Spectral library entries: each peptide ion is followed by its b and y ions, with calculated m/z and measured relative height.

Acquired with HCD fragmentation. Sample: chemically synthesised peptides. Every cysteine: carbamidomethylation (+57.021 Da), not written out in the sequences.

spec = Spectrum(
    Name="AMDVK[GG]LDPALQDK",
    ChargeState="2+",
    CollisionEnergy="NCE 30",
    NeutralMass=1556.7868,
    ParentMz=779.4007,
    peaks=[(147.113, 6, "y1"), (203.085, 9, "b2"), (262.140, 13, "y2"), (318.112, 57, "b3"), (390.198, 16, "y3"), (417.180, 9, "b4"), (503.282, 11, "y4"), (571.314, 20, "y9^2+"), (574.320, 4, "y5"), (620.848, 13, "y10^2+"), (659.318, 16, "b5"), (671.372, 100, "y6"), (678.362, 5, "y11^2+"), (743.882, 3, "y12^2+"), (772.402, 9, "b6"), (786.399, 45, "y7"), (887.429, 9, "b7"), (899.483, 57, "y8"), (1055.519, 4, "b9"), (1141.621, 38, "y9"), (1168.603, 4, "b10"), (1240.690, 5, "y10"), (1296.662, 1, "b11"), (1355.717, 7, "y11")]
)

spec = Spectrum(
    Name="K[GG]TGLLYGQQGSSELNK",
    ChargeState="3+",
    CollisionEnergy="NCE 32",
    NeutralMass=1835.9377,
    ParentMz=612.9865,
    peaks=[(147.113, 9, "y1"), (261.156, 30, "y2"), (344.193, 7, "b2"), (374.240, 19, "y3"), (395.727, 3, "b6^2+"), (401.214, 4, "b3"), (424.237, 3, "b7^2+"), (431.717, 3, "y8^2+"), (488.267, 1, "b8^2+"), (503.282, 10, "y4"), (514.298, 24, "b4"), (552.296, 2, "b9^2+"), (580.807, 1, "b10^2+"), (590.314, 17, "y5"), (605.789, 1, "y11^2+"), (627.382, 87, "b5"), (662.331, 1, "y12^2+"), (677.346, 24, "y6"), (734.368, 100, "y7"), (790.446, 37, "b6"), (847.467, 16, "b7"), (862.427, 27, "y8"), (975.526, 10, "b8"), (990.485, 3, "y9"), (1047.506, 10, "y10"), (1210.570, 1, "y11")]
)

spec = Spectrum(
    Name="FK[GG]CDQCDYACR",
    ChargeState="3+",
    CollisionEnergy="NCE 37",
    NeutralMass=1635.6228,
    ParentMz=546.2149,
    peaks=[(175.119, 29, "y1"), (203.597, 1, "y3^2+"), (275.626, 2, "b3^2+"), (285.129, 4, "y4^2+"), (333.139, 10, "b4^2+"), (335.150, 27, "y2"), (390.214, 18, "b2"), (397.169, 7, "b5^2+"), (406.187, 79, "y3"), (550.244, 14, "b3"), (569.250, 100, "y4"), (665.271, 14, "b4"), (684.277, 76, "y5"), (793.330, 5, "b5"), (844.308, 32, "y6"), (972.366, 3, "y7"), (1087.393, 2, "y8"), (1247.424, 1, "y9")]
)

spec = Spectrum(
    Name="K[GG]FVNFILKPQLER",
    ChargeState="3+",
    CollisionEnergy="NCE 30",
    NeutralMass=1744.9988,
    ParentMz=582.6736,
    peaks=[(175.119, 7, "y1"), (321.682, 18, "y5^2+"), (385.730, 11, "y6^2+"), (390.214, 5, "b2"), (417.246, 2, "y3"), (442.272, 4, "y7^2+"), (489.282, 7, "b3"), (498.814, 5, "y8^2+"), (572.348, 10, "y9^2+"), (603.325, 5, "b4"), (629.369, 27, "y10^2+"), (642.357, 100, "y5"), (678.904, 52, "y11^2+"), (750.393, 16, "b5"), (752.438, 34, "y12^2+"), (770.452, 20, "y6"), (863.477, 13, "b6"), (883.536, 30, "y7"), (976.561, 10, "b7"), (996.620, 5, "y8"), (1143.688, 2, "y9"), (1257.731, 1, "y10")]
)

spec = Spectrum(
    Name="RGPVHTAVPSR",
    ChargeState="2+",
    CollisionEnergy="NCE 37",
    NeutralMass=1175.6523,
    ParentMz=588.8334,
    peaks=[(175.119, 100, "y1"), (214.130, 9, "b2"), (262.151, 6, "y2"), (274.159, 6, "b5^2+"), (324.682, 27, "b6^2+"), (359.204, 45, "y3"), (360.201, 36, "b7^2+"), (384.212, 15, "y7^2+"), (409.735, 15, "b8^2+"), (458.272, 9, "y4"), (482.272, 6, "y9^2+"), (501.778, 6, "b10^2+"), (510.783, 24, "y10^2+"), (529.309, 21, "y5"), (547.310, 12, "b5"), (630.357, 36, "y6"), (719.395, 18, "b7"), (767.416, 27, "y7"), (818.463, 88, "b8"), (866.484, 9, "y8"), (963.537, 45, "y9"), (1002.548, 21, "b10"), (1020.559, 76, "y10")]
)

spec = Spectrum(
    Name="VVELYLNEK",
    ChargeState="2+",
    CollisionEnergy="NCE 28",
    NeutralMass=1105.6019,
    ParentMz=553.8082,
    peaks=[(199.144, 43, "b2"), (276.155, 2, "y2"), (328.187, 15, "b3"), (333.676, 2, "y5^2+"), (390.198, 10, "y3"), (441.271, 3, "b4"), (503.282, 12, "y4"), (504.274, 4, "y8^2+"), (666.346, 26, "y5"), (779.430, 28, "y6"), (908.472, 100, "y7"), (1007.541, 12, "y8")]
)

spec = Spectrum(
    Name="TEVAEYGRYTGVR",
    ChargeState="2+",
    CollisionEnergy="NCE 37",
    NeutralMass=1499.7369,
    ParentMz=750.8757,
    peaks=[(175.119, 44, "y1"), (231.098, 100, "b2"), (274.187, 1, "y2"), (330.166, 26, "b3"), (331.209, 6, "y3"), (401.203, 9, "b4"), (404.725, 3, "y7^2+"), (432.257, 6, "y4"), (486.257, 32, "y8^2+"), (530.246, 3, "b5"), (550.778, 4, "y9^2+"), (586.296, 4, "y10^2+"), (595.320, 15, "y5"), (635.831, 48, "y11^2+"), (700.352, 6, "y12^2+"), (808.442, 2, "y7"), (906.432, 6, "b8"), (971.506, 2, "y8"), (1171.585, 4, "y10"), (1227.564, 6, "b11"), (1326.632, 5, "b12")]
)

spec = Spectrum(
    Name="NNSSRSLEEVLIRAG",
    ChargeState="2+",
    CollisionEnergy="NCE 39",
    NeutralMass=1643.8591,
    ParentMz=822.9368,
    peaks=[(229.093, 44, "b2"), (303.178, 29, "y3"), (416.262, 23, "y4"), (509.233, 22, "b9^2+"), (529.346, 18, "y5"), (559.258, 33, "b5"), (628.414, 48, "y6"), (749.902, 30, "b13^2+"), (757.457, 43, "y7"), (886.499, 35, "y8"), (888.417, 28, "b8"), (1017.460, 100, "b9"), (1086.615, 45, "y10"), (1116.528, 41, "b10"), (1229.612, 17, "b11"), (1342.696, 16, "b12")]
)

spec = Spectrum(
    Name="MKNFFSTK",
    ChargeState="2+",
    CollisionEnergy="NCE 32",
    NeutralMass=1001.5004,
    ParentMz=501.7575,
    peaks=[(147.113, 16, "y1"), (248.160, 13, "y2"), (260.143, 18, "b2"), (335.193, 28, "y3"), (374.186, 9, "b3"), (436.237, 38, "y7^2+"), (482.261, 23, "y4"), (521.254, 3, "b4"), (629.329, 23, "y5"), (668.323, 2, "b5"), (743.372, 100, "y6"), (755.354, 2, "b6"), (871.467, 26, "y7")]
)

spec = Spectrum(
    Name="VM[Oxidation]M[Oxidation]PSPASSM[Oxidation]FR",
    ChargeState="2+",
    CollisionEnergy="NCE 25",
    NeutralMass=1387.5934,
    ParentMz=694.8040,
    peaks=[(175.119, 2, "y1"), (247.111, 46, "b2"), (322.187, 2, "y2"), (394.146, 56, "b3"), (406.192, 1, "y7^2+"), (449.708, 2, "y8^2+"), (469.223, 1, "y3"), (498.234, 2, "y9^2+"), (556.255, 4, "y4"), (571.752, 53, "y10^2+"), (578.231, 8, "b5"), (643.287, 7, "y5"), (645.270, 21, "y11^2+"), (714.324, 1, "y6"), (746.321, 3, "b7"), (811.377, 28, "y7"), (833.353, 1, "b8"), (898.409, 5, "y8"), (995.461, 100, "y9"), (1142.497, 33, "y10")]
)

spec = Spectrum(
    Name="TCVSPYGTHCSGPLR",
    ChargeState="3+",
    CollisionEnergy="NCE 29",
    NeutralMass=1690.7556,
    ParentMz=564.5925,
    peaks=[(175.119, 11, "y1"), (262.086, 52, "b2"), (361.154, 8, "b3"), (413.703, 8, "y7^2+"), (448.186, 1, "b4"), (464.227, 2, "y8^2+"), (492.738, 15, "y9^2+"), (529.309, 7, "y5"), (574.269, 16, "y10^2+"), (622.796, 100, "y11^2+"), (666.312, 90, "y12^2+"), (689.340, 16, "y6"), (715.846, 38, "y13^2+"), (795.861, 5, "y14^2+"), (826.399, 14, "y7"), (927.447, 4, "y8"), (984.468, 17, "y9"), (1147.531, 6, "y10"), (1244.584, 1, "y11")]
)

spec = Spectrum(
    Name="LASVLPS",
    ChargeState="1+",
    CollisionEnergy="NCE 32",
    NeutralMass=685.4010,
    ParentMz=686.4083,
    peaks=[(185.128, 19, "b2"), (203.103, 100, "y2"), (272.160, 34, "b3"), (316.187, 35, "y3"), (371.229, 86, "b4"), (415.255, 30, "y4"), (484.313, 18, "b5")]
)